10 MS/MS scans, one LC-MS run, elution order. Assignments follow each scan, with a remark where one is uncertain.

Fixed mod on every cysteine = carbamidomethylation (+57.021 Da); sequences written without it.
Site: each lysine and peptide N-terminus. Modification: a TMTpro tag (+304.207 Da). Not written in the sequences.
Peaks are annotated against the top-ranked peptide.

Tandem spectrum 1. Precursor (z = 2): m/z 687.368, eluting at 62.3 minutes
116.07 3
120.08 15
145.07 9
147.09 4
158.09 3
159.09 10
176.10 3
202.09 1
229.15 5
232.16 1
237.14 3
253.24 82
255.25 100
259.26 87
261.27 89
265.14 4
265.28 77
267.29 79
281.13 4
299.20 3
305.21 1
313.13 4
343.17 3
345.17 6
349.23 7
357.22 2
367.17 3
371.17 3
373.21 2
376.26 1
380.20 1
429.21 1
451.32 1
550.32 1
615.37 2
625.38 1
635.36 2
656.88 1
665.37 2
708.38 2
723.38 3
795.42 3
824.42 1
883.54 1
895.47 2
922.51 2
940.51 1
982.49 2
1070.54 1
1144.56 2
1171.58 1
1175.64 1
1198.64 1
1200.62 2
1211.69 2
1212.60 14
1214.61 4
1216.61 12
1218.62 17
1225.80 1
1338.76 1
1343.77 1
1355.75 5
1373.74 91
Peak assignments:
mz,ion
723.38,y7
824.42,y8 +T
895.47,y9 +A
982.49,y10 +S
550.32,b3 +SSA
708.38,b5 +TG
795.42,b6 +S
158.09,y1-NH3
1373.74,p
120.08,immonium F
305.21,tag ion
Best match: SSATGSVFTGR, probability 90%

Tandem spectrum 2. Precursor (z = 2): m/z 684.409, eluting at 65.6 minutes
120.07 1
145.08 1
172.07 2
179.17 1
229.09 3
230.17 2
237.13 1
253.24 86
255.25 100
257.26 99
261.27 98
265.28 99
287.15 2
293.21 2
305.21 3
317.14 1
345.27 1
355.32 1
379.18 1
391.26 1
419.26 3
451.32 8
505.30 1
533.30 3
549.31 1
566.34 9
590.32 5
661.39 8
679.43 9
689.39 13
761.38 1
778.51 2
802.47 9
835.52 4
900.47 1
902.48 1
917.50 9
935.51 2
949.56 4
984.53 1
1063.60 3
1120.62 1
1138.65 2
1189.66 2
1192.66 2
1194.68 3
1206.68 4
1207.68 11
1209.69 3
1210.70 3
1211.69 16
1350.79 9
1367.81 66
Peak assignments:
mz,ion
451.32,y1 +K
566.34,y2 +D
679.43,y3 +I
835.52,y5 +GV
949.56,y6 +N
419.26,b1 +N
533.30,b2 +N
590.32,b3 +G
689.39,b4 +V
802.47,b5 +I
917.50,b6 +D
549.31,y2-NH3
900.47,b6-NH3
391.26,a1
505.30,a2
661.39,a4
1367.81,p
305.21,tag ion
Best match: NNGVIDK, probability 90%

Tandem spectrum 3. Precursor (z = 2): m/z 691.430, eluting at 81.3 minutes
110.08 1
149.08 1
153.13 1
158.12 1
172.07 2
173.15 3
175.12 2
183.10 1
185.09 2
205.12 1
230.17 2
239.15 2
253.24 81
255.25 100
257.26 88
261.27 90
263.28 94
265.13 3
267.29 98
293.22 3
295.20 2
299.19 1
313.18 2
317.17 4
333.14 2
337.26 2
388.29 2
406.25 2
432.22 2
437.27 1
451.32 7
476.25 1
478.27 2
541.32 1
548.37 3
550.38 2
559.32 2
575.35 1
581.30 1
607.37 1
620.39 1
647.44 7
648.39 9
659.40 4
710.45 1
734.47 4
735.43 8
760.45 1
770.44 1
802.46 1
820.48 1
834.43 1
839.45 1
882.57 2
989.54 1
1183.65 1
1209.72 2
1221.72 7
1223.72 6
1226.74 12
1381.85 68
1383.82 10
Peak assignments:
mz,ion
451.32,y1 +K
550.38,y2 +V
647.44,y3 +P
734.47,y4 +S
406.25,b1 +T
648.39,b3 +LE
735.43,b4 +S
620.39,a3
1381.85,p
Best match: TLESPVK, probability 90%

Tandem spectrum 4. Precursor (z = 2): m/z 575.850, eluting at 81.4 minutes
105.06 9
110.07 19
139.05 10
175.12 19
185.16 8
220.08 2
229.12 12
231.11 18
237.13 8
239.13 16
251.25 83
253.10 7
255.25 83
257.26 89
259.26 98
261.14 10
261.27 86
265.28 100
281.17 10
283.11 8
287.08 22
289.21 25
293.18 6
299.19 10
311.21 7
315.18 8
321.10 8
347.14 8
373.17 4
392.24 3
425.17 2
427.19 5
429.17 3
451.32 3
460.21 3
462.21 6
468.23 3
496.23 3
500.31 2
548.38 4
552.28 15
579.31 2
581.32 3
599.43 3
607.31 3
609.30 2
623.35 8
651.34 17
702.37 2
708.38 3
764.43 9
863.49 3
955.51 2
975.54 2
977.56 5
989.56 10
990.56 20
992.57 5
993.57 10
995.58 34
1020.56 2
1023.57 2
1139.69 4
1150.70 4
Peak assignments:
mz,ion
175.12,y1 +R
599.43,y5
392.24,b1 +S
552.28,b2 +C
651.34,b3 +V
764.43,b4 +I
863.49,b5 +V
623.35,a3
1150.70,p
Best match: SCVIVIR, probability 70% or SCVIVLR, probability 20%

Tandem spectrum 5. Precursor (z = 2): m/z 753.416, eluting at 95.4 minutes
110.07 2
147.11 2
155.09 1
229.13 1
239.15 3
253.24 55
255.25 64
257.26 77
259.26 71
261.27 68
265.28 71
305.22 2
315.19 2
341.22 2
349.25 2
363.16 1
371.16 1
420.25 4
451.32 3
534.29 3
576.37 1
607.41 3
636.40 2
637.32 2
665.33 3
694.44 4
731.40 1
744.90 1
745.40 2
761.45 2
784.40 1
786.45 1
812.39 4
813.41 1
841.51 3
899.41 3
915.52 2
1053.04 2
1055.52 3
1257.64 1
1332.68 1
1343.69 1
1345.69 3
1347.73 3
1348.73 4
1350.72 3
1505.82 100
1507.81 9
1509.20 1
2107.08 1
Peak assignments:
mz,ion
451.32,y1 +K
607.41,y3 +GV
694.44,y4 +S
841.51,y5 +F
420.25,b1 +D
534.29,b2 +N
665.33,b3 +M
812.39,b4 +F
899.41,b5 +S
1055.52,b7 +GV
637.32,a3
784.40,a4
744.90,p-NH3 2+
1505.82,p
Best match: DNMFSGVK, probability 90%

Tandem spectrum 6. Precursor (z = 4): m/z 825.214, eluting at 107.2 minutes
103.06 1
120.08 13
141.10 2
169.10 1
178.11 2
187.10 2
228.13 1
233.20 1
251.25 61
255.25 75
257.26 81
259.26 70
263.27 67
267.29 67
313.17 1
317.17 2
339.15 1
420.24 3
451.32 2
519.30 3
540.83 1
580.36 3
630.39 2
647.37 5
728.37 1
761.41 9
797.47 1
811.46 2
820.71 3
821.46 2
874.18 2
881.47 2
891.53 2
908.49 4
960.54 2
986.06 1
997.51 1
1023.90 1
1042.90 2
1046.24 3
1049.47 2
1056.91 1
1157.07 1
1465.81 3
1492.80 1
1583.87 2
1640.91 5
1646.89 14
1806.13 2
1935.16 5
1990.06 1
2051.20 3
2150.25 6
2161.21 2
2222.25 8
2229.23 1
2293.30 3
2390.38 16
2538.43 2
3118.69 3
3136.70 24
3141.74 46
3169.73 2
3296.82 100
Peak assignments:
mz,ion
451.32,y1 +K
580.36,y2 +E
1806.13,y7
1935.16,y8 +E
2222.25,y11 +ATD
2293.30,y12 +A
2390.38,y13 +P
797.47,y13 3+
420.24,b1 +D
519.30,b2 +V
647.37,b3 +Q
761.41,b4 +N
908.49,b5 +F
820.71,p-H2O 4+
120.08,immonium F
Best match: DVQNFPAATDEKDKFVEK, probability 90%

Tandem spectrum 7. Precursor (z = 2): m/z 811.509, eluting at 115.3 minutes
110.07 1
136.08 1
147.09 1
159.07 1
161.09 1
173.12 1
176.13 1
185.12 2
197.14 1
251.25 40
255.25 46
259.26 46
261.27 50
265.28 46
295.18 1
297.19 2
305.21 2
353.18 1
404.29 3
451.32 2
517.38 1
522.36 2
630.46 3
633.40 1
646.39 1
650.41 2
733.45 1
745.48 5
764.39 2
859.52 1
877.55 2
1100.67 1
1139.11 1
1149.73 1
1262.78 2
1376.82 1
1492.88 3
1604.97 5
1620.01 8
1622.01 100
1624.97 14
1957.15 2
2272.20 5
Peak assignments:
mz,ion
451.32,y1 +K
522.36,y2 +A
650.41,y3 +Q
877.55,y5 +NL
404.29,b1 +V
517.38,b2 +I
630.46,b3 +L
745.48,b4 +D
859.52,b5 +N
1100.67,b7 +LQ
633.40,y3-NH3
305.21,tag ion
Best match: VILDNLQAK, probability 90%

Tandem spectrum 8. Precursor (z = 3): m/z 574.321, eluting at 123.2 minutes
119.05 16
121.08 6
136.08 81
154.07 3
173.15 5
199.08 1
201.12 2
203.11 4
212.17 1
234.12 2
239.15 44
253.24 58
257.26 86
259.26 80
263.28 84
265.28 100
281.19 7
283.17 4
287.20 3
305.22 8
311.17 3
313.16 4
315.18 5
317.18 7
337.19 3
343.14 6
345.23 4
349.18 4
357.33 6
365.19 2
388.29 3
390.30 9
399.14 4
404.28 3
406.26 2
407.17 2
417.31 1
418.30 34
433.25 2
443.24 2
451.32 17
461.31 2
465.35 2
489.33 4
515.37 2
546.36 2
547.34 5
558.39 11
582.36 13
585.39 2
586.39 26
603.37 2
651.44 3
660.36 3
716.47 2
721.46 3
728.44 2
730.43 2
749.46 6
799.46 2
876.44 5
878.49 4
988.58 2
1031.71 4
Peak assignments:
mz,ion
451.32,y1 +K
582.36,y2 +M
418.30,b1 +I
586.39,b3 +PA
749.46,b4 +Y
878.49,b5 +E
283.17,y2-NH3 2+
390.30,a1
558.39,a3
721.46,a4
136.08,immonium Y
305.22,tag ion
Best match: IPAYENFMK, probability 98%
Likely also present: IANLQTDLSDGLR (3+, m/z 573.99): y3 345.23, y6 660.36, b4 716.47, y8 876.44

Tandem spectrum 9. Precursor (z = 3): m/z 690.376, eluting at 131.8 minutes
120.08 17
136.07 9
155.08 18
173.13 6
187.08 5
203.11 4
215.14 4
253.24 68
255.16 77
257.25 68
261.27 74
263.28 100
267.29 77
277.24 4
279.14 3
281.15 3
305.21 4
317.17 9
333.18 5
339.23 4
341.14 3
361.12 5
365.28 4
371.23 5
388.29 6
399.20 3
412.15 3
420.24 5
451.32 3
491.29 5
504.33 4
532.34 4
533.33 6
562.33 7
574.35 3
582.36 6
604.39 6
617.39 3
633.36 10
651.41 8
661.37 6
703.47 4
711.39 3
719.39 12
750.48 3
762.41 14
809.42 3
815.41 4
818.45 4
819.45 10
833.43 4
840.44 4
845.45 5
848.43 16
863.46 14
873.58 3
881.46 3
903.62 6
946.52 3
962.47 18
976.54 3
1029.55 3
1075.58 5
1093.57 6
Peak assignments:
mz,ion
451.32,y1 +K
582.36,y2 +M
711.39,y3 +E
840.44,y4 +E
1093.57,y7 +PGV
491.29,b1 +W
562.33,b2 +A
633.36,b3 +A
762.41,b4 +E
863.46,b5 +T
976.54,b6 +L
1075.58,y7-H2O
845.45,b5-H2O
305.21,tag ion
Best match: WAAETLPGVEEMK, probability 90%

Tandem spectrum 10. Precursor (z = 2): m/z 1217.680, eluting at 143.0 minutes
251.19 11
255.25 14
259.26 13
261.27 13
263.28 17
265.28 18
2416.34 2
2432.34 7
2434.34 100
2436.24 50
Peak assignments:
mz,ion
2434.34,p
Best match: VYEGQNVFTGDVISGLK, probability 60%

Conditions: Sample species: Cricetulus griseus. Sample details: run type: fraction series; strain: CHO-K1 GS; material: cells; extract: tryptic peptides, high pH reversed-phase fraction; fraction: fraction 3. The protein sample was treated with trypsin for digestion. Acquisition was done on timsTOF Pro.